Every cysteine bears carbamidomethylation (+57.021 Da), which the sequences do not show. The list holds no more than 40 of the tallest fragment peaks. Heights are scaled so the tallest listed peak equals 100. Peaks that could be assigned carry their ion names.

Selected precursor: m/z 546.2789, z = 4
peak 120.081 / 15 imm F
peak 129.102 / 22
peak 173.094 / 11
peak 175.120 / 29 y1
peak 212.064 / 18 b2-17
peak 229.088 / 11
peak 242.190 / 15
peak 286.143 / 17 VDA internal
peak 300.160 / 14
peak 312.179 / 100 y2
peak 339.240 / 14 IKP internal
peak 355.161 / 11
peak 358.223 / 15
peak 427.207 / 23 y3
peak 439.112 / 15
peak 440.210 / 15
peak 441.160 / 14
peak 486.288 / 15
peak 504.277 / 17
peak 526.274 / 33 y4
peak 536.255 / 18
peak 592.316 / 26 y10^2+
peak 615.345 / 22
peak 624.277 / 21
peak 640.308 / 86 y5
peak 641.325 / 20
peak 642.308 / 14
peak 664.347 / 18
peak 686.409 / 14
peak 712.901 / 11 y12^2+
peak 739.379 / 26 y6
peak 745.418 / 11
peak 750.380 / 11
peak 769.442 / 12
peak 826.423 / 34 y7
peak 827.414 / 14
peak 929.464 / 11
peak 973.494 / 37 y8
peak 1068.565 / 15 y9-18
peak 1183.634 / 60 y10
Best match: NNEDVDAIKPLFSVNVDHR
Probability: 99%
PTMs: none | Theoretical neutral mass: 2181.0814 Da | Mass error: +2.3 ppm | Backbone bonds with an ion: 10 of 18 | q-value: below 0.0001 | Observed mass: 2181.086 Da

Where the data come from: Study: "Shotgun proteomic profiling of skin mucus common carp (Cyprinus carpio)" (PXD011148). The sample was prepared from Cyprinus carpio. Sample conditions: material: skin mucus; treatment: Ichthyophthirius multifiliis exposure by cohabitation; time: 1 day post-exposure; group: exposed 1 day. Enzyme used for proteolysis: trypsin. Note that the instrument was TripleTOF 5600.